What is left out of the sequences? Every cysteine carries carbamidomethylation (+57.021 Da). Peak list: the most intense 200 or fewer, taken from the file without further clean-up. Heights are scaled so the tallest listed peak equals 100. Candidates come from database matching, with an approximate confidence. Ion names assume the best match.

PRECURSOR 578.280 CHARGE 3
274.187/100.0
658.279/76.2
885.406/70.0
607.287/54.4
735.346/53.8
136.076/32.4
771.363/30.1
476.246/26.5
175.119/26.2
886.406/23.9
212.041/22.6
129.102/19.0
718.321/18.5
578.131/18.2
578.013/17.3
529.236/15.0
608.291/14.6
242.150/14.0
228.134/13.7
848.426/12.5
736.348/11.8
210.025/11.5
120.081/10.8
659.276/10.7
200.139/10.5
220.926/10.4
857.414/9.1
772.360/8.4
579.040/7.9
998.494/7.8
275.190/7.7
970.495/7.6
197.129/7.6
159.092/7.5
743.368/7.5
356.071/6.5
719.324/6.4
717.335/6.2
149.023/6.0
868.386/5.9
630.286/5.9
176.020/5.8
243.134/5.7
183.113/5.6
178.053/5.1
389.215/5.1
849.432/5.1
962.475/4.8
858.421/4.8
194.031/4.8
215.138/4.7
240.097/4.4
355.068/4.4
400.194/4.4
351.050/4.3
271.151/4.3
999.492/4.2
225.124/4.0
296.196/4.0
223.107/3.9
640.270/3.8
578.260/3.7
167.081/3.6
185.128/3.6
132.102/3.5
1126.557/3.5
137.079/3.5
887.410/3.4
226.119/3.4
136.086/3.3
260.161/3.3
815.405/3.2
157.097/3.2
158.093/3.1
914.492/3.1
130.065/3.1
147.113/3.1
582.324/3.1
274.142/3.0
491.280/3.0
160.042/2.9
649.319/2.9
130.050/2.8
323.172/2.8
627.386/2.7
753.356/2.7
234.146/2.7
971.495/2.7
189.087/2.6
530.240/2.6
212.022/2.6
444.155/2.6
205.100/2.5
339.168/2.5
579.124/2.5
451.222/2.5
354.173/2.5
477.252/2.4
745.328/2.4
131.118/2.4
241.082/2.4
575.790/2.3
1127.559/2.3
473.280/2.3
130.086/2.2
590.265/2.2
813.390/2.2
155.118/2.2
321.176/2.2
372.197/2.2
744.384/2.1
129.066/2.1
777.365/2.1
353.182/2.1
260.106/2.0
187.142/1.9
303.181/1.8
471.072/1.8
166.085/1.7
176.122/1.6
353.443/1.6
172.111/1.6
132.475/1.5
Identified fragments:
y1	175.119
y2	274.187
y3	389.215
y4	476.246
y5	607.287
y6	735.346
y7	848.426
y8	962.475
b2	271.151
b3	400.194
b4	529.236
b5	658.279
b6	771.363
b7	885.406
b8	998.494
b9	1126.557
y1-NH3	158.093
y5-NH3	590.265
y6-H2O	717.335
y6-NH3	718.321
b5-H2O	640.270
b6-H2O	753.356
b7-NH3	868.386
a3	372.197
a5	630.286
a6	743.368
a7	857.414
a8	970.495
int LN-CO	200.139
int EL-CO	215.138
int EL-H2O	225.124
int LN	228.134
int IQ	242.150
int EL	243.134
int QM	260.106
y1 isotope	176.122
y2 isotope	275.190
y4 isotope	477.252
b4 isotope	530.240
y5 isotope	608.291
y6-NH3 isotope	719.324
y6 isotope	736.348
b6 isotope	772.360
y7 isotope	849.432
a7 isotope	858.421
b7 isotope	886.406
b7 2nd isotope	887.410
a8 isotope	971.495
b8 isotope	999.492
b9 isotope	1127.559
Match: RNEEELNIQMSDVR, 99%
PTMs: none; Molecular formula: C69H117N23O27S; Theoretical neutral mass: 1731.8210 Da; Intensity explained: 67%; Bond coverage: 12 of 13; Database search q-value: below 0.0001; Protein match: Treble clef zinc finger domain-containing protein (LtaPh_1803400, A0A640KEX0); Protein positions: 74-87; Organism: Leishmania tarentolae

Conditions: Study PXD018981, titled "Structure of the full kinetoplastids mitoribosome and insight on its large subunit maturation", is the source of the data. Species in the dataset: Leishmania tarentolae and Trypanosoma cruzi cruzi. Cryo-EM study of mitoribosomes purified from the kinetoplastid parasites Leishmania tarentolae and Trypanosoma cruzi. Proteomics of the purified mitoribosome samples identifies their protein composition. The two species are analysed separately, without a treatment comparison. Enzyme used for proteolysis: trypsin. Recorded with HCD fragmentation (instrument: Q Exactive).